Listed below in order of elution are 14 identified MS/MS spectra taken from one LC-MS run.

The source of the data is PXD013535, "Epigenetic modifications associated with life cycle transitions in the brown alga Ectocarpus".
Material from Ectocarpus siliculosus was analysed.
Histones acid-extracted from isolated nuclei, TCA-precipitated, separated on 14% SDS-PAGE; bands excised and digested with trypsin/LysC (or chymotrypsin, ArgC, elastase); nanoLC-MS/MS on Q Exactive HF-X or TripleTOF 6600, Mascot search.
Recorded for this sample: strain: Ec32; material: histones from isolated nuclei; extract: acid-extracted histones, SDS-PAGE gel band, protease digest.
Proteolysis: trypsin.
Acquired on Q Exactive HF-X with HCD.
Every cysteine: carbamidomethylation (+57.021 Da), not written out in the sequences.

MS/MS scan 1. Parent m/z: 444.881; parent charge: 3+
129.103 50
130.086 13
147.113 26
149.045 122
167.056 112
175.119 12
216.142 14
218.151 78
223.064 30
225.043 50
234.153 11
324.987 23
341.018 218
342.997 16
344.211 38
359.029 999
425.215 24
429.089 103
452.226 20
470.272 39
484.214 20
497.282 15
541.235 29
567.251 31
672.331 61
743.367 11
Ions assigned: 175.119 (y(1)); 452.226 (y(4)); 567.251 (y(5)); 425.215 (y(8)²⁺); 484.214 (b(4)); 541.235 (b(5))
Proposed sequence: DRPDGPKDGGYR
Conf.: high

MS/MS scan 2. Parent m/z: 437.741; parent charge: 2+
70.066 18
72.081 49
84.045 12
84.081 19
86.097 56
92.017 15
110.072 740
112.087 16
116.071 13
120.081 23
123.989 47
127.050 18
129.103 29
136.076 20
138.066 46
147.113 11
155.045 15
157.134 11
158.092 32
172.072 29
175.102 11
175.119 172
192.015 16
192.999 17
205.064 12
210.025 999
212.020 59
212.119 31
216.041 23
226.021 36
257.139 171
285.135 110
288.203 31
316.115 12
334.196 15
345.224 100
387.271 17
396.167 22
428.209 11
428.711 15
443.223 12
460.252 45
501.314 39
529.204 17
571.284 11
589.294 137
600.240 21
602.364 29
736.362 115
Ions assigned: 175.119 (y(1)); 288.203 (y(2)); 387.271 (y(3)); 501.314 (y(4)); 602.364 (y(5)); 172.072 (b(2)); 158.092 (y(1)-NH3); 155.045 (b(2)-NH3); 72.081 (imm. V); 86.097 (imm. L/I); 112.087 (imm. R-NH3)
Proposed sequence: GNTTNVIR
Conf.: high

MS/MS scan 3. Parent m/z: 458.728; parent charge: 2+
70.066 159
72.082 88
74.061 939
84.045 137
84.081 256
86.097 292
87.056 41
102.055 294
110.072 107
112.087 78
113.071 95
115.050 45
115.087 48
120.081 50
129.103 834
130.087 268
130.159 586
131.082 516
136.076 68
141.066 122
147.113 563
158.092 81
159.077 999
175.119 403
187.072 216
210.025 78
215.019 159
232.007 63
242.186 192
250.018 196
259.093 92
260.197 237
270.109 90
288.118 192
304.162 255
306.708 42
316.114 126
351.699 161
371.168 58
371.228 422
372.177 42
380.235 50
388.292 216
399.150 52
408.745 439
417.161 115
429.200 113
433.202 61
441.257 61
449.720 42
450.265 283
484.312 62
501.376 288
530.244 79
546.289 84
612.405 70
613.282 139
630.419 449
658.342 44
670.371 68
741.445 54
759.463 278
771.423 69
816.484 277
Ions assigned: 175.119 (y(1)); 304.162 (y(2)); 433.202 (y(3)); 546.289 (y(4)); 351.699 (y(5)²⁺); 371.168 (b(3)); 158.092 (y(1)-NH3); 187.072 (a(2)); 449.720 (precursor-H2O²⁺); 84.045 (imm. E-H2O); 86.097 (imm. L/I); 102.055 (imm. E); 112.087 (imm. R-NH3)
Proposed sequence: [Acetyl]-GDRLEER
Conf.: high
Probable co-eluting peptide: TGEELKIK/2 at m/z 459.27, with 147.113 (y(1)); 159.077 (b(2)); 260.197 (y(2)); 288.118 (b(3)); 388.292 (y(3)); 417.161 (b(4)); 501.376 (y(4)); 530.244 (b(5)); 630.419 (y(5)); 658.342 (b(6)); 759.463 (y(6)); 771.423 (b(7)); 816.484 (y(7))

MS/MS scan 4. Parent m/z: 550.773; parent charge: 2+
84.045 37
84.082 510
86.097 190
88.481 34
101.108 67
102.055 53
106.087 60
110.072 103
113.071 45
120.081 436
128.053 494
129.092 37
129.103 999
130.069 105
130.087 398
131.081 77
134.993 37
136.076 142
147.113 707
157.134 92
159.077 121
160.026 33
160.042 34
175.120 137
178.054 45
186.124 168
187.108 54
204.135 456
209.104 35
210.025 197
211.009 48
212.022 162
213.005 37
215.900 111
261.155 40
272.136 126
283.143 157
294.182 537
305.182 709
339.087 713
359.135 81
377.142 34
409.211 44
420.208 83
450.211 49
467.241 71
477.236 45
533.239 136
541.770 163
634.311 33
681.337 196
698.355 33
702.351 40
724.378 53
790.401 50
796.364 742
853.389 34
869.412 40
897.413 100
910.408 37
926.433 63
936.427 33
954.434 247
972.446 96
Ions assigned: 147.113 (y(1)); 204.135 (y(2)); 305.182 (y(3)); 420.208 (y(4)); 634.311 (y(6)); 790.401 (y(7)); 477.236 (y(8)²⁺); 467.241 (b(3)); 681.337 (b(5)); 796.364 (b(6)); 897.413 (b(7)); 954.434 (b(8)); 129.103 (y(1)-H2O); 130.087 (y(1)-NH3); 186.124 (y(2)-H2O); 187.108 (y(2)-NH3); 450.211 (b(3)-NH3); 936.427 (b(8)-H2O); 283.143 (a(2)); 869.412 (a(7)); 926.433 (a(8)); 541.770 (precursor-H2O²⁺); 131.081 (TG-CO internal); 159.077 (TG internal); 84.082 (imm. K-NH3); 101.108 (imm. K); 120.081 (imm. F); 136.076 (imm. Y)
Proposed sequence: FYRVDDTGK
Conf.: very high

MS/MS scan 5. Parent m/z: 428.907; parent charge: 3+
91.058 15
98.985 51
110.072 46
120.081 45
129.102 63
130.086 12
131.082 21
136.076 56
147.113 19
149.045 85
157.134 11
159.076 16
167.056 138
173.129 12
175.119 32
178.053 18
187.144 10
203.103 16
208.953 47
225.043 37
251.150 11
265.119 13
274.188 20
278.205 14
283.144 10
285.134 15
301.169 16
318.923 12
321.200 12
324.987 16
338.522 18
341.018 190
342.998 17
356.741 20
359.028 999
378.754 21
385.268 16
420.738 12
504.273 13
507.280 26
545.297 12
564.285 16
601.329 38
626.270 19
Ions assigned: 175.119 (y(1)); 274.188 (y(2)); 504.273 (y(4)); 601.329 (y(5)); 301.169 (y(5)²⁺); 507.280 (y(8)²⁺); 338.522 (y(8)³⁺); 159.076 (b(2)); 131.082 (a(2)); 110.072 (imm. H); 120.081 (imm. F)
Proposed sequence: ASLHFKPTEVR
Conf.: high

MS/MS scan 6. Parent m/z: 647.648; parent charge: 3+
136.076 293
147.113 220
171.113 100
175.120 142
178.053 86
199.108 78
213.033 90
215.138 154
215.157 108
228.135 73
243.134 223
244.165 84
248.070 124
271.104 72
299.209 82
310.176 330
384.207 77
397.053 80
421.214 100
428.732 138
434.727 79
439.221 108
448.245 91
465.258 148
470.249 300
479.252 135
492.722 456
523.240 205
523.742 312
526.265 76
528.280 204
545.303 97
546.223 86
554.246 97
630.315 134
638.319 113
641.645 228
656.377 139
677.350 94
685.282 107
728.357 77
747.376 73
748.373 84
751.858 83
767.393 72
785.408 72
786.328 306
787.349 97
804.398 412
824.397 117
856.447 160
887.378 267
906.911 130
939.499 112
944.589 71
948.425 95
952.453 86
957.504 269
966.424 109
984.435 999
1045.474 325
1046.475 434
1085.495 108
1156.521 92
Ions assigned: 147.113 (y(1)); 310.176 (y(2)); 439.221 (y(3)); 554.246 (y(4)); 685.282 (y(5)); 786.328 (y(6)); 887.378 (y(7)); 984.435 (y(8)); 492.722 (y(8)²⁺); 1085.495 (y(9)); 1156.521 (y(10)); 906.911 (y(17)²⁺); 299.209 (b(3)); 528.280 (b(6)); 656.377 (b(7)); 785.408 (b(8)); 856.447 (b(9)); 428.732 (b(9)²⁺); 957.504 (b(10)); 479.252 (b(10)²⁺); 751.858 (b(15)²⁺); 421.214 (y(3)-H2O); 966.424 (y(8)-H2O); 767.393 (b(8)-H2O); 384.207 (b(8)-H2O²⁺); 939.499 (b(10)-H2O); 470.249 (b(10)-H2O²⁺); 641.645 (precursor-H2O³⁺); 171.113 (GL internal); 199.108 (TP internal); 228.135 (GLG internal); 546.223 (PTTMD internal); 136.076 (imm. Y)
Proposed sequence: KGLGGDKEATPTTMDEYK
Conf.: very high

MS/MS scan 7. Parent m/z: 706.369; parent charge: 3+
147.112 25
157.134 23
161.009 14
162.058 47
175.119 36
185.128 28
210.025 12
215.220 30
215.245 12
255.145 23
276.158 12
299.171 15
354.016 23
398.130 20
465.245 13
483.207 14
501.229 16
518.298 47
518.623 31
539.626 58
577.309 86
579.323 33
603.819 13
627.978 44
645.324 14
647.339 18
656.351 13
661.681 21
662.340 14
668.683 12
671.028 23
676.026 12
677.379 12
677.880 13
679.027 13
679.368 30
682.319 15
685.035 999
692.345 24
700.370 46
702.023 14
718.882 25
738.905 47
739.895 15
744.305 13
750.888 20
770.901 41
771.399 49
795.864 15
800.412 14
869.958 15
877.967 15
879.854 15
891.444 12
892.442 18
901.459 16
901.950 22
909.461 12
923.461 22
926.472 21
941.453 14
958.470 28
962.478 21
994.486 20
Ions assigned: 175.119 (y(1)); 577.309 (y(5)); 579.323 (y(10)²⁺); 185.128 (b(2)); 299.171 (b(3)); 501.229 (b(5)); 770.901 (b(14)²⁺); 923.461 (b(17)²⁺); 255.145 (y(2)-NH3); 750.888 (y(13)-NH3²⁺); 901.459 (y(16)-NH3²⁺); 958.470 (y(17)-NH3²⁺); 157.134 (a(2)); 685.035 (precursor-CH4SO³⁺); 700.370 (precursor-H2O³⁺); 771.399 (b(14)²⁺ M+1)
Proposed sequence: LANSDVM[Oxidation]GRPIRVDYAAPR
Conf.: high

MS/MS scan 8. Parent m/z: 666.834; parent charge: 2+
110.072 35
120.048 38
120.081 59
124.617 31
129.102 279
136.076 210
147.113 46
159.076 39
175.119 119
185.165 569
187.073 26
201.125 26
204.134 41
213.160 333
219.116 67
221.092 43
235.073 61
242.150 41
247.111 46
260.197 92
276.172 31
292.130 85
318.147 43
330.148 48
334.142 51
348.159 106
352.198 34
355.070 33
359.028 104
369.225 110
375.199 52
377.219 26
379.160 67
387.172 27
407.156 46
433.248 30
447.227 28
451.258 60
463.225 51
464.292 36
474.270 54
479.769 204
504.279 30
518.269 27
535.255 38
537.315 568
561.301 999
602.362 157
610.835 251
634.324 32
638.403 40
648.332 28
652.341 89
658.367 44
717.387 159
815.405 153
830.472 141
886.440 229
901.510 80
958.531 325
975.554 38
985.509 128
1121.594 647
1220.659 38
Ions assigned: 175.119 (y(1)); 369.225 (y(3)); 537.315 (y(5)); 652.341 (y(6)); 815.405 (y(7)); 886.440 (y(8)); 985.509 (y(9)); 201.125 (b(2)); 348.159 (b(3)); 447.227 (b(4)); 518.269 (b(5)); 352.198 (y(3)-NH3); 330.148 (b(3)-H2O); 318.147 (M[Oxidation]VA internal); 334.142 (SM[Oxidation]V internal); 136.076 (imm. Y)
Proposed sequence: LSM[Oxidation]VAYDPAPPR
Conf.: very high
Probable co-eluting peptide: IVYGALDKVAER/2 at m/z 667.38, with 213.160 (b(2)); 375.199 (y(3)); 433.248 (b(4)); 474.270 (y(4)); 504.279 (b(5)); 602.362 (y(5)); 717.387 (y(6)); 830.472 (y(7)); 901.510 (y(8)); 958.531 (y(9)); 1121.594 (y(10)); 1220.659 (y(11))

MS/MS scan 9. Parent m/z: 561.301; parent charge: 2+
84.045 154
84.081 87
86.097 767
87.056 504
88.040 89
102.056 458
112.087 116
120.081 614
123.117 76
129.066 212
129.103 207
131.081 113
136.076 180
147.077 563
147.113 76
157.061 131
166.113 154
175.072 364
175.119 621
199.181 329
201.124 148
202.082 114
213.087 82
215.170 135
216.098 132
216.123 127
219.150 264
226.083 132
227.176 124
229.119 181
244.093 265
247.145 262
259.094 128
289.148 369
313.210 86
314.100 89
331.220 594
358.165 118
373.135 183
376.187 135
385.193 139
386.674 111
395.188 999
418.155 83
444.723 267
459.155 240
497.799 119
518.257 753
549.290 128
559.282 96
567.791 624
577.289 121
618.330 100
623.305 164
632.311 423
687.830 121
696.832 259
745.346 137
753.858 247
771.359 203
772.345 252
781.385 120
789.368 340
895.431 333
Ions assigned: 175.119 (y(1)); 781.385 (y(6)); 895.431 (y(7)); 227.176 (b(2)); 618.330 (b(5)); 199.181 (a(2)); 84.045 (imm. E-H2O); 86.097 (imm. L/I); 87.056 (imm. N); 102.056 (imm. E); 112.087 (imm. R-NH3); 136.076 (imm. Y)
Proposed sequence: LLNYNSLER
Conf.: very high

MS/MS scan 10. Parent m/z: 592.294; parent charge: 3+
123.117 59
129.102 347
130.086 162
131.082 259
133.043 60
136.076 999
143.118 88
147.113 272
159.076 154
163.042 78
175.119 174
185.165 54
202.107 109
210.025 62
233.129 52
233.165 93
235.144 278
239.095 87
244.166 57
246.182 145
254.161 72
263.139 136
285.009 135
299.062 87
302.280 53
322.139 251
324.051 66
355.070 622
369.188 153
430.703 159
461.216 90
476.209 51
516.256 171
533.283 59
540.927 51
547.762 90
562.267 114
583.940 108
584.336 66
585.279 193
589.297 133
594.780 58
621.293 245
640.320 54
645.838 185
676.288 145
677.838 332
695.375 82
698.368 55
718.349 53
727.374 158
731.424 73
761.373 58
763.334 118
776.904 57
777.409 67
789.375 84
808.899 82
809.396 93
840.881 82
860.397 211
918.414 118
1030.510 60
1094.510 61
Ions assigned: 147.113 (y(1)); 246.182 (y(2)); 1094.510 (y(9)); 547.762 (y(9)²⁺); 621.293 (y(10)²⁺); 677.838 (y(11)²⁺); 727.374 (y(12)²⁺); 808.899 (y(13)²⁺); 159.076 (b(2)); 322.139 (b(3)); 129.102 (y(1)-H2O); 130.086 (y(1)-NH3); 1030.510 (y(9)-CH4SO); 589.297 (y(10)-CH4SO²⁺); 645.838 (y(11)-CH4SO²⁺); 695.375 (y(12)-CH4SO²⁺); 776.904 (y(13)-CH4SO²⁺); 131.082 (a(2)); 136.076 (imm. Y); 777.409 (y(13)-CH4SO²⁺ M+1); 809.396 (y(13)²⁺ M+1)
Proposed sequence: SAYVLFSM[Oxidation]EAREEVK
Conf.: very high

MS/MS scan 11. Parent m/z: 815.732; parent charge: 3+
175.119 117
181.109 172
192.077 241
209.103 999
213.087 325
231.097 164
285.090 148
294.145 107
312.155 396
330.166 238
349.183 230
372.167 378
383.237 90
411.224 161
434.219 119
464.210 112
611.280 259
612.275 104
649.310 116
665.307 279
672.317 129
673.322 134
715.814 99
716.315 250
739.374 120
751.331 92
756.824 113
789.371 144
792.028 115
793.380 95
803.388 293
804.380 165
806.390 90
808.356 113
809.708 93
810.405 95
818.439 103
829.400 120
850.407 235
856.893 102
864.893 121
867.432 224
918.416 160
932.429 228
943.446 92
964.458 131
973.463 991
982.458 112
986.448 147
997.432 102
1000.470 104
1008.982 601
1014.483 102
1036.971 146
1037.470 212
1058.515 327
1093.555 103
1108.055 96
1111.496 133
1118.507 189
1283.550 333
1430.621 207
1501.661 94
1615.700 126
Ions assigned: 793.380 (y(6)); 850.407 (y(7)); 973.463 (y(16)²⁺); 1008.982 (y(17)²⁺); 1058.515 (y(18)²⁺); 1108.055 (y(19)²⁺); 231.097 (b(2)); 330.166 (b(3)); 964.458 (y(16)-H2O²⁺); 1000.470 (y(17)-NH3²⁺); 213.087 (b(2)-H2O); 312.155 (b(3)-H2O); 411.224 (b(4)-H2O)
Proposed sequence: ETVVAPTNEDRFHVGPFWESK
Conf.: high
Probable co-eluting peptide: AHYTGWLNAFGDEDGAKFDSSR/3 at m/z 815.37, with 175.119 (y(1)); 209.103 (b(2)); 349.183 (y(3)); 372.167 (b(3)); 464.210 (y(4)); 611.280 (y(5)); 716.315 (b(6)); 739.374 (y(6)); 810.405 (y(7)); 829.400 (b(7)); 867.432 (y(8)); 943.446 (b(8)); 982.458 (y(9)); 1014.483 (b(9)); 1111.496 (y(10)); 1283.550 (y(12)); 1430.621 (y(13)); 1501.661 (y(14)); 1615.700 (y(15))

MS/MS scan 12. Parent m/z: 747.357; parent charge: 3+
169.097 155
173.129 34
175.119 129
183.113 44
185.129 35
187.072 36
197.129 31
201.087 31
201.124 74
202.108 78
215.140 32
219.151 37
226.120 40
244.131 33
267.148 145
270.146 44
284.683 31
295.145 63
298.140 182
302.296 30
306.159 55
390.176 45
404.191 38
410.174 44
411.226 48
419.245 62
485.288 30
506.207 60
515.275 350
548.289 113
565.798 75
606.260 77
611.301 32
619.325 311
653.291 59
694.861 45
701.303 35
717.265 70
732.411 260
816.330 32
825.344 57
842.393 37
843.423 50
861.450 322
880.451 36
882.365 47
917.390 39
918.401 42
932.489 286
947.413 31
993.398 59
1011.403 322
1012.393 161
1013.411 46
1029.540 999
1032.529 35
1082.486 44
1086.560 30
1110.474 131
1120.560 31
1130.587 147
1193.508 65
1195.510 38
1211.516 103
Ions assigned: 175.119 (y(1)); 306.159 (y(2)); 419.245 (y(3)); 548.289 (y(4)); 619.325 (y(5)); 732.411 (y(6)); 861.450 (y(7)); 932.489 (y(8)); 1029.540 (y(9)); 515.275 (y(9)²⁺); 1130.587 (y(10)); 565.798 (y(10)²⁺); 295.145 (b(2)); 410.174 (b(3)); 653.291 (b(5)); 825.344 (b(7)); 882.365 (b(8)); 1011.403 (b(9)); 506.207 (b(9)²⁺); 1110.474 (b(10)); 1211.516 (b(11)); 606.260 (b(11)²⁺); 993.398 (b(9)-H2O); 1193.508 (b(11)-H2O); 267.148 (a(2)); 1082.486 (a(10)); 169.097 (PA internal); 173.129 (VT-CO internal); 183.113 (VT-H2O internal); 185.129 (LA internal); 187.072 (GE internal); 201.087 (AE internal); 201.124 (VT internal); 244.131 (DK internal); 270.146 (TPA internal); 298.140 (PAE internal); 411.226 (PAEL internal); 611.301 (PAELAE internal)
Proposed sequence: FFDKDGDGEVTPAELAEIMR
Conf.: very high

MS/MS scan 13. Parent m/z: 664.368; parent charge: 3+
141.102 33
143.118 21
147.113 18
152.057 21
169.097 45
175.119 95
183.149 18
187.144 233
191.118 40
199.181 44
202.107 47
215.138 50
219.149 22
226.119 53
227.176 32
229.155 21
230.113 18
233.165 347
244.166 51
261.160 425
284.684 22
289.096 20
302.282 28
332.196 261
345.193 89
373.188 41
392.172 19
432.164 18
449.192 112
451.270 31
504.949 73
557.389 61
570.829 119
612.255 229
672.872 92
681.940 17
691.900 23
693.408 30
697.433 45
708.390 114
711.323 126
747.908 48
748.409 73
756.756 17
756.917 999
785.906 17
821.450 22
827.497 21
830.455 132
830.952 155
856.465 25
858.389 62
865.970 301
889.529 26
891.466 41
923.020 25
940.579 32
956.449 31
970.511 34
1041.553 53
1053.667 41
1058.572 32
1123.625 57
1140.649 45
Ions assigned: 175.119 (y(1)); 557.389 (y(4)); 1140.649 (y(10)); 570.829 (y(10)²⁺); 672.872 (y(12)²⁺); 708.390 (y(13)²⁺); 756.917 (y(14)²⁺); 830.455 (y(15)²⁺); 865.970 (y(16)²⁺); 261.160 (b(2)); 332.196 (b(3)); 1123.625 (y(10)-NH3); 747.908 (y(14)-H2O²⁺); 748.409 (y(14)-NH3²⁺); 821.450 (y(15)-H2O²⁺); 233.165 (a(2)); 141.102 (PA-CO internal); 169.097 (PA internal); 199.181 (LI-CO internal); 226.119 (PAG internal); 227.176 (LI internal); 373.188 (FPAG internal); 830.952 (y(15)²⁺ M+1)
Proposed sequence: FLAFPAGFPATAQDLIRR
Conf.: high

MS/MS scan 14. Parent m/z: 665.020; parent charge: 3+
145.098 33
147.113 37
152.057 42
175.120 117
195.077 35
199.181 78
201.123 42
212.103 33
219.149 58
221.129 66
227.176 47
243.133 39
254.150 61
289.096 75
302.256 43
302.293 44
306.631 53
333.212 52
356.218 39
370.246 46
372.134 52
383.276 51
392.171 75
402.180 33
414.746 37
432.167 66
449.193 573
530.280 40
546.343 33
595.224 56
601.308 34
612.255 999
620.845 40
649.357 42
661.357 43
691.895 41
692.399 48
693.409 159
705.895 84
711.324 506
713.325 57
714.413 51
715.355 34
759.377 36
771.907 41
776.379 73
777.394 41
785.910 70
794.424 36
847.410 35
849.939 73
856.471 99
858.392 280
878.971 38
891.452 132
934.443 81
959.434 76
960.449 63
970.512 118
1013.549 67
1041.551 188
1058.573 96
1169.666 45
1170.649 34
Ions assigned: 147.113 (y(1)); 661.357 (y(6)); 776.379 (y(7)); 847.410 (y(8)); 934.443 (y(9)); 254.150 (b(3)-H2O); 145.098 (a(2))
Proposed sequence: ATVIELLATFSADSAEVQK
Conf.: high